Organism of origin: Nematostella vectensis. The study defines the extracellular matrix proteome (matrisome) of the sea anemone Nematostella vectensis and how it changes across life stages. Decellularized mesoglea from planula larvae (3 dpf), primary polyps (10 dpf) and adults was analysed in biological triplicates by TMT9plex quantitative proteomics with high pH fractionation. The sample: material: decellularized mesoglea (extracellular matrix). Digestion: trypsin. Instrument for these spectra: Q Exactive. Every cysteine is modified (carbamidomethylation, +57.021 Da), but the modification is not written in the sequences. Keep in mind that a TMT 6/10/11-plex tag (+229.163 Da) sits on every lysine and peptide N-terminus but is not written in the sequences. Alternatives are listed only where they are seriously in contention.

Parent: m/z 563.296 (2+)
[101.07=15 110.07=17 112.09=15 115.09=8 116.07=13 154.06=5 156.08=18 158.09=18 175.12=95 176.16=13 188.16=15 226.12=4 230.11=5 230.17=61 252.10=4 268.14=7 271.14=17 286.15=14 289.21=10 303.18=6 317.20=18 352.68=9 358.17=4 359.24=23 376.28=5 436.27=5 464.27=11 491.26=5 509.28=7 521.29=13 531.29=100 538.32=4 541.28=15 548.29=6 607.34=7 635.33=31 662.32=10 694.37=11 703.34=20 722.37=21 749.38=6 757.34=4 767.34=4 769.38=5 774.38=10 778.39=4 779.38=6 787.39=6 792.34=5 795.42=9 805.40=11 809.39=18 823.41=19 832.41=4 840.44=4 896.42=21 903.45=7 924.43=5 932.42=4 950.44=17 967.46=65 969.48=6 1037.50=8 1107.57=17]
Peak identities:
y1 175.12
y2 303.18
y4 491.26
y6 662.32
y7 809.39
b1 317.20
b2 464.27
b3 521.29
b4 635.33
b5 722.37
b6 823.41
y1-NH3 158.09
y2-NH3 286.15
b6-H2O 805.40
a1 289.21
a2 436.27
a4 607.34
a5 694.37
a6 795.42
Q immonium 101.07
R-NH3 immonium 112.09
cleaved tag 230.17
Best hit: SFGNSTQR
ID confidence: 0.99
Bonds covered: 7 of 7
Protein match: Uncharacterized protein (NEMVEDRAFT_v1g207607, A7S6L1)
Position in protein: 41-48
Measured neutral mass: 1124.577 Da
Order not fixed by the main ion series: none